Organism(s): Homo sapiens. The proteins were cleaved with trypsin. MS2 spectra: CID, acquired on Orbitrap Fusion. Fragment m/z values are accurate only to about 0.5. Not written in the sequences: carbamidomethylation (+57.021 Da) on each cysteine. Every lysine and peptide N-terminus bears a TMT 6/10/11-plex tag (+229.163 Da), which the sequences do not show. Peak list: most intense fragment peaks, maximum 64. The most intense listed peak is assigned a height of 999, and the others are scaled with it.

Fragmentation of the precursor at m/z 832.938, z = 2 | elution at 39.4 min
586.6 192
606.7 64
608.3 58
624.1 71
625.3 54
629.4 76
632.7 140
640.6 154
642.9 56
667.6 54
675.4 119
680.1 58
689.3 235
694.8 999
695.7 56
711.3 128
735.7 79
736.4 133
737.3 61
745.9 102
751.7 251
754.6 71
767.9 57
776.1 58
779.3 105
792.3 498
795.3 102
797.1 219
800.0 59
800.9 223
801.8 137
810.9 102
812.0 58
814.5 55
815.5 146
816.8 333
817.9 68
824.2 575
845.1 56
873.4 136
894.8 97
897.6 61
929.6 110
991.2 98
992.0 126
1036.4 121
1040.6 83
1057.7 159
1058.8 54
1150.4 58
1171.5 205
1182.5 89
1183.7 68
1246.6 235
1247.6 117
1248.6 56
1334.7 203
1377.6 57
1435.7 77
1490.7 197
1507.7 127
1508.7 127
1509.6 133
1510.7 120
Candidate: TYNQHYNNLLR (0.99)
Mods: only the fixed ones | Formula: C71[13C]4H114N21[15N]O21 | Calculated mass: 1663.8633 Da | Explained intensity: 36% | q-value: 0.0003
Fragment annotation:
586.6 192 unassigned
606.7 64 unassigned
608.3 58 b3
624.1 71 unassigned
625.3 54 unassigned
629.4 76 y5
632.7 140 b8^2
640.6 154 unassigned
642.9 56 unassigned
667.6 54 unassigned
675.4 119 unassigned
680.1 58 unassigned
689.3 235 b9^2
694.8 999 unassigned
695.7 56 unassigned
711.3 128 unassigned
735.7 79 unassigned
736.4 133 b4
737.3 61 b4 isotope
745.9 102 b10^2
751.7 251 unassigned
754.6 71 unassigned
767.9 57 unassigned
776.1 58 unassigned
779.3 105 unassigned
792.3 498 y6
795.3 102 unassigned
797.1 219 unassigned
800.0 59 unassigned
800.9 223 unassigned
801.8 137 unassigned
810.9 102 unassigned
812.0 58 unassigned
814.5 55 unassigned
815.5 146 unassigned
816.8 333 unassigned
817.9 68 unassigned
824.2 575 parent-H2O^2
845.1 56 unassigned
873.4 136 b5
894.8 97 unassigned
897.6 61 unassigned
929.6 110 y7
991.2 98 unassigned
992.0 126 unassigned
1036.4 121 b6
1040.6 83 unassigned
1057.7 159 unassigned
1058.8 54 unassigned
1150.4 58 b7
1171.5 205 y9
1182.5 89 unassigned
1183.7 68 unassigned
1246.6 235 b8-H2O
1247.6 117 unassigned
1248.6 56 unassigned
1334.7 203 y10
1377.6 57 b9
1435.7 77 unassigned
1490.7 197 b10
1507.7 127 unassigned
1508.7 127 unassigned
1509.6 133 unassigned
1510.7 120 unassigned